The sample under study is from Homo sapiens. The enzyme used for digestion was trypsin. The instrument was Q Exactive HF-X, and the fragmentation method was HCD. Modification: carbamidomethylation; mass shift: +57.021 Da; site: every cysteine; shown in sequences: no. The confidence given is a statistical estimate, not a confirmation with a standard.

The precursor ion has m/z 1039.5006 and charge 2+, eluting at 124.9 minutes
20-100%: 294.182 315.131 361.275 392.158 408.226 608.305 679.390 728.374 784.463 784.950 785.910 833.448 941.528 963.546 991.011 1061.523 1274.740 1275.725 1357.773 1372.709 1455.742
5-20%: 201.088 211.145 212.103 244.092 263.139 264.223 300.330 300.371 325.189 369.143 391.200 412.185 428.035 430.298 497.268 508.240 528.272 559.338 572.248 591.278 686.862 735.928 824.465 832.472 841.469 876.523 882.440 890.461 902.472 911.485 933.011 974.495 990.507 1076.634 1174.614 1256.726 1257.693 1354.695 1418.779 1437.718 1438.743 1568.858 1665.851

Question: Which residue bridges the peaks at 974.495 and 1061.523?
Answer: Subtraction gives 87.028, which matches the residue mass of serine (S) (87.032).

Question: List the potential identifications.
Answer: AENPLT(+79.97)PTLSGFLES(+79.97)PLK(+4.03)
Confidence: 0.99
Runners-up: -

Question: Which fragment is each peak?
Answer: y2 264.223 | y3 361.275 | y4 528.272 | y8 974.495 | y9 1061.523 | y10 1174.614 | y12 1372.709 | y12^2 686.862 | y15^2 882.440 | b2 201.088 | b3 315.131 | b4 412.185 | y4-H3PO4 430.298 | y5-H3PO4 559.338 | y8-H3PO4 876.523 | y9-H3PO4 963.546 | y10-H3PO4 1076.634 | y12-H3PO4 1274.740 | y12-H2O 1354.695 | y13-H3PO4 1455.742 | y13-H3PO4^2 728.374 | y14-H3PO4 1568.858 | y15-H3PO4^2 833.448 | y16-H3PO4^2 890.461 | b5-NH3 508.240 | b6-H3PO4 608.305 | prec-H3PO4^2 990.507 | internal-PL 211.145 | internal-NP 212.103 | internal-EN 244.092 | internal-NPL 325.189 | internal-PLT(+79.97) 392.158 | prec-H3PO4^2 M+1 991.011

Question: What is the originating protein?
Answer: Methylcytosine dioxygenase TET3 (TET3, O43151), residues 787 to 804.